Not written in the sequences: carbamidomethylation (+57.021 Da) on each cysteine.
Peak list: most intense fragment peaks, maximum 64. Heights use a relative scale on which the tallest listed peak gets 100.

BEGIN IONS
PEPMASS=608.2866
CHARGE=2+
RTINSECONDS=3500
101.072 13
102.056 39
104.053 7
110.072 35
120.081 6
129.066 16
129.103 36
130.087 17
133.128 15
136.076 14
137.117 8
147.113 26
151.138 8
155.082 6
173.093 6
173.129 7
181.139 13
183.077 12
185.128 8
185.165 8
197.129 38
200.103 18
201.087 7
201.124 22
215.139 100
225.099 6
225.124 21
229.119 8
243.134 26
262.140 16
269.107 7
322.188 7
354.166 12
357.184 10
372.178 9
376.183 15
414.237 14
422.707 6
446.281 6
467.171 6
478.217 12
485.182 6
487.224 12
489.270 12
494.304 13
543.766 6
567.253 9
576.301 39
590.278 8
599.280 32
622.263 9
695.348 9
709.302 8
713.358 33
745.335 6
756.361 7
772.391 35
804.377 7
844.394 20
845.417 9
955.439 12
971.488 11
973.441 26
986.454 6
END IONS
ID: EIEMHSINDK, very high
Modified residues: none | Formula: C50H82N14O19S | Theoretical neutral mass: 1214.5601 Da | Backbone bonds with an ion: 9 of 9 | Organism: Homo sapiens | Neutral mass: 1214.559 Da | Residues whose order the peaks leave open: none
Matched peaks:
mz,ion
147.11,y(1) +K
262.14,y(2) +D
376.18,y(3) +N
489.27,y(4) +I
576.30,y(5) +S
713.36,y(6) +H
357.18,y(6)++
844.39,y(7) +M
422.71,y(7)++
973.44,y(8) +E
487.22,y(8)++
543.77,y(9)++ +I
243.13,b(2) +EI
372.18,b(3) +E
129.10,y(1)-H2O
130.09,y(1)-NH3
695.35,y(6)-H2O
955.44,y(8)-H2O
478.22,y(8)-H2O++
225.12,b(2)-H2O
354.17,b(3)-H2O
622.26,b(5)-H2O
709.30,b(6)-H2O
102.06,a(1)
215.14,a(2)
599.28,precursor-H2O++
173.13,internal SI-CO
201.12,internal SI
225.10,internal HS
269.11,internal MH
485.18,internal EMHS
104.05,immonium M
110.07,immonium H

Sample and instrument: The analysed material came from Homo sapiens. Conditions of this sample: material: cultured cells; method: SILAC triplex (light, medium, heavy), Q Exactive HCD DDA; mixed cell types: embryonic stem cells, embryonic stem cell-derived MSC, bone marrow-derived MSC; extract: cytosolic protein fraction; fraction: 1. Digested with trypsin. The experiment used HCD for fragmentation.